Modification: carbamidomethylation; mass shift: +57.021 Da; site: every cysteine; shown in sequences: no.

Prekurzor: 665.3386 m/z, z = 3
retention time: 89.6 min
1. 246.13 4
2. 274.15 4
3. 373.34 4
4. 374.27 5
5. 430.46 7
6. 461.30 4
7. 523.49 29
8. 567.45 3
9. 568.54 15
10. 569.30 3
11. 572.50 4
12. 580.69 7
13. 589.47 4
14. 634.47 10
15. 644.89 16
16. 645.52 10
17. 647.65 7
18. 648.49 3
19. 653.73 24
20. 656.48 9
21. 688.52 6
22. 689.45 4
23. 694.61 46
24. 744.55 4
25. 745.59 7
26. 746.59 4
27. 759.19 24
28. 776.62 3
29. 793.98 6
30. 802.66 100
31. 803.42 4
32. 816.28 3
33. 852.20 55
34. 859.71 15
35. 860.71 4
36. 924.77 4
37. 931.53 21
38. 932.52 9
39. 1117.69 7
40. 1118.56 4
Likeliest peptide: QYVSEVQDWPKPGVSFK, 0.99
Mods: none
Precursor error: -0.3 ppm
Protein's organism: Staphylococcus aureus
Measured neutral mass: 1992.994 Da
Order not fixed by the main ion series: Q1-Y2, P10-K11, P12-K17
Labelled peaks:
634.47 → y6
859.71 → y8
523.49 → y9++
580.69 → y10++
644.89 → y11++
694.61 → y12++
759.19 → y13++
802.66 → y14++
852.20 → y15++
744.55 → y7-H2O
274.15 → b2-H2O
374.27 → b3-NH3
461.30 → b4-NH3
931.53 → b8-H2O
568.54 → b9++ or y15+++
860.71 → y8 iso1
932.52 → b8-H2O iso1

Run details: The sample was taken from Staphylococcus aureus subsp. aureus str. Newman. The sample was digested using trypsin. Fragmented using CID. Fragment m/z values are accurate only to about 0.5.